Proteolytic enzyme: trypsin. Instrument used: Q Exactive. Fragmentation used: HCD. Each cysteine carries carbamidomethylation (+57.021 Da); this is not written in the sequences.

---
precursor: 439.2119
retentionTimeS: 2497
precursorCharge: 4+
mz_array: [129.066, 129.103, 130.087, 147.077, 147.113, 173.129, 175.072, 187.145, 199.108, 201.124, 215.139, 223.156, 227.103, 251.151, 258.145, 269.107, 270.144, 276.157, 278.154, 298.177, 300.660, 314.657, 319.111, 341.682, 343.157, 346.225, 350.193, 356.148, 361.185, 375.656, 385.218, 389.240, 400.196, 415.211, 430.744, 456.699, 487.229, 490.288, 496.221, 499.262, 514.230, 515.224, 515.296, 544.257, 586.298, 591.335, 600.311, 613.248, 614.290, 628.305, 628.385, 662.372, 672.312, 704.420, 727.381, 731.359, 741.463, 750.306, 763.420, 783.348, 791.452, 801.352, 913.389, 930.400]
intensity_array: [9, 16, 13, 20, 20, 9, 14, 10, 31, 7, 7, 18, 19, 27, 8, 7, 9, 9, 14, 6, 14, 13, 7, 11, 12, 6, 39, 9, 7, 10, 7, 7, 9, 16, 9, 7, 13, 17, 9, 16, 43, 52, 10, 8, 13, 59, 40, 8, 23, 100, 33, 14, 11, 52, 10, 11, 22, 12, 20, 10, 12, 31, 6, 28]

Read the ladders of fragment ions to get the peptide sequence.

At charge 4+, a precursor m/z of 439.2119 gives a neutral mass of 1752.818 Da.

y ladder from the C-terminus, baseline water + proton = 19.018:
y1 147.113: +128.095 = K
y2 278.154: +131.041 = M
y3 415.211: +137.057 = H
y4 544.257: +129.046 = E
y5 672.312: +128.055 = Q
y6 801.352: +129.040 = E
y7 930.400: +129.048 = E
Subtracting the last y ion from MH+: 823.43 = a gap of unknown composition

b series, N-terminal end first, starting from the mass of a proton (1.007):
b? 385.218: +384.211 = a gap of unknown composition
b? 499.262: +114.044 = N
b? 628.305: +129.043 = E
b? 727.381: +99.076 = V

Joining the ladders at b 727.381 and y 930.400: 97.05 = P

Together the steps give [gap 384.211]NEVPEEQEHMK, with each open stretch written as its mass.

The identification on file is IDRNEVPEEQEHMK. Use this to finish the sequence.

The gap of 384.211 is IDR, calculated 384.212.
Calculated mass 1752.810 Da; observed 1752.818 Da.

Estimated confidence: near certain, 99%
Interpreted peaks:
628.305  b5
515.224  DRNE internal
514.230  y8++
600.311  a5
801.352  y6
930.400  y7
147.113  y1
129.103  y1-H2O
499.262  b4
415.211  y3
278.154  y2
314.657  b5++
130.087  y1-NH3
343.157  y8+++
750.306  PEEQEH internal
672.312  y5
727.381  b6
783.348  y6-H2O
356.148  PEE internal
400.196  RNE internal
544.257  y4
613.248  PEEQE internal
456.699  y7-H2O++
385.218  b3
201.124  a2
Another precursor seems to contribute: SSLTTIEK [z=2] - b2 175.072, y2 276.157, y3 389.240, y4 490.288, y5 591.335, y6 704.420, y7 791.452